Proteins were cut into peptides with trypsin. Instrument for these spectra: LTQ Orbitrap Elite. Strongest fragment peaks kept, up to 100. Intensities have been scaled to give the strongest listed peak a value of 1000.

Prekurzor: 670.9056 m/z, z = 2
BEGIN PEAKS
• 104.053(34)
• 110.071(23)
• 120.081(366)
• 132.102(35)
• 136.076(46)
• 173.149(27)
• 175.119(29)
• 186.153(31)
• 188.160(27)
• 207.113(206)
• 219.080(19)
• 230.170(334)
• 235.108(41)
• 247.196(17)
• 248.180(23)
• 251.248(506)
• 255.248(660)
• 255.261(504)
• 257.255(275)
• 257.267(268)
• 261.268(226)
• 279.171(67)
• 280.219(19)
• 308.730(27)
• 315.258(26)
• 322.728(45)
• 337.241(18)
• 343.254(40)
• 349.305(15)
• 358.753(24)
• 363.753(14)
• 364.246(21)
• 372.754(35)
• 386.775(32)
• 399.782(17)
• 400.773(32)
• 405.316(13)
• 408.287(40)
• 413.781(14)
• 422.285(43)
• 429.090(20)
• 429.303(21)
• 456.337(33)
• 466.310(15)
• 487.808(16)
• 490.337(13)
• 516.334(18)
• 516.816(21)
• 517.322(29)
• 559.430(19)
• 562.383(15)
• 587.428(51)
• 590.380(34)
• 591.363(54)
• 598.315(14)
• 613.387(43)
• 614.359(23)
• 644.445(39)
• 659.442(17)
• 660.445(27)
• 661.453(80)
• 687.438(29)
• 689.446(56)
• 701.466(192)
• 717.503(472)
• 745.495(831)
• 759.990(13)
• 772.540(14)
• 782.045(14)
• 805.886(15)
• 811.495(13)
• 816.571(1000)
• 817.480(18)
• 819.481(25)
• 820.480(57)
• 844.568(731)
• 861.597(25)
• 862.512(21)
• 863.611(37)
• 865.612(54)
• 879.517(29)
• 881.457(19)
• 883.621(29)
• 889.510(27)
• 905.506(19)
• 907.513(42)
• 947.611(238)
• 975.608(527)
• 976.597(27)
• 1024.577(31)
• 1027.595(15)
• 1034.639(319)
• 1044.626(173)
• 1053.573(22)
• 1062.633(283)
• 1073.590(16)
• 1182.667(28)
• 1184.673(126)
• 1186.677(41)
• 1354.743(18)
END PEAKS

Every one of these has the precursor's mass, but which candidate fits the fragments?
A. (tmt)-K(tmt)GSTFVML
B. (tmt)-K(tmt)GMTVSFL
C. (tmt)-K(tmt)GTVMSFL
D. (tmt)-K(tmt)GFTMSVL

Answer: C
Match counts for b and y ions: 3 for A, 6 for B, 8 for C and 3 for D.

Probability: 99%
Explained peaks:
m/z 104.05: imm. M
m/z 120.08: imm. F
m/z 132.10: y1+
m/z 230.17: whole tag
m/z 279.17: y2+
m/z 413.78: b4-H2O++
m/z 559.43: a1+
m/z 587.43: b1+
m/z 644.45: b2+
m/z 717.50: a3+
m/z 745.50: b3+
m/z 816.57: a4+
m/z 844.57: b4+
m/z 947.61: a5+
m/z 975.61: b5+
m/z 1034.64: a6+
m/z 1044.63: b6-H2O+
m/z 1062.63: b6+